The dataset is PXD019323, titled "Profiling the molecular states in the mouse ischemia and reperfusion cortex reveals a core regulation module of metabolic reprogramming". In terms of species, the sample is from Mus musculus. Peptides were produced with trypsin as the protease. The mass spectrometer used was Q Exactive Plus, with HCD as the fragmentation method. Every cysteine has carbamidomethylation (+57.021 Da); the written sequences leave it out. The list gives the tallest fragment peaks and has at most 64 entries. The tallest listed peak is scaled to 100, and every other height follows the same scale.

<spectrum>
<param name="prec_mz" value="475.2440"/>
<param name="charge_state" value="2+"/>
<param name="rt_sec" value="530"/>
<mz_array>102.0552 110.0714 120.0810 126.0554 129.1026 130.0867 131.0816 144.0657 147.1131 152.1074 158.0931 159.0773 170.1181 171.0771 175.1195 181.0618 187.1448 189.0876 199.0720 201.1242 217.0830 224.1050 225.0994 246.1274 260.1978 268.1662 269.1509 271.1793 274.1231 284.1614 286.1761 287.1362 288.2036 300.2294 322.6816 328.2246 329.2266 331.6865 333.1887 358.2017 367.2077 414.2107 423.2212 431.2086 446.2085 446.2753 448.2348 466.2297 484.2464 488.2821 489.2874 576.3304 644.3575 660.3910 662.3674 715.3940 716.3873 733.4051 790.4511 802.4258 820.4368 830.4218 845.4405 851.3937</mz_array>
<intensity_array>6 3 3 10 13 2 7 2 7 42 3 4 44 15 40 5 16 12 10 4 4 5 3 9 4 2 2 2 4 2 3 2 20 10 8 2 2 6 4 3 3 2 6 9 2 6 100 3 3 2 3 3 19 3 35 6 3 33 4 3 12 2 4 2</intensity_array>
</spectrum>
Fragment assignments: 102.0552 (a1), 131.0816 (internal-SA-CO), 158.0931 (y1-NH3), 159.0773 (internal-SA), 175.1195 (y1), 189.0876 (a2), 199.0720 (b2-H2O), 217.0830 (b2), 246.1274 (internal-CI-CO), 271.1793 (y2-NH3), 274.1231 (internal-CI), 286.1761 (internal-AK[+86.0368]), 288.2036 (y2), 331.6865 (y4^2), 367.2077 (y5^2), 431.2086 (y3-NH3), 446.2085 (internal-AK[+86.0368]C), 448.2348 (y3), 484.2464 (b4-H2O), 644.3575 (y4-H2O), 662.3674 (y4), 733.4051 (y5), 802.4258 (y6-H2O), 820.4368 (y6)
Candidate peptides:
#1 ESAK[+86.0368]CIR (prob. 90%)
Precursor mass error: +3.8 ppm; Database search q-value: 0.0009; Protein's organism: Mus musculus; Observed mass: 948.473 Da; Residues the ladder does not order: none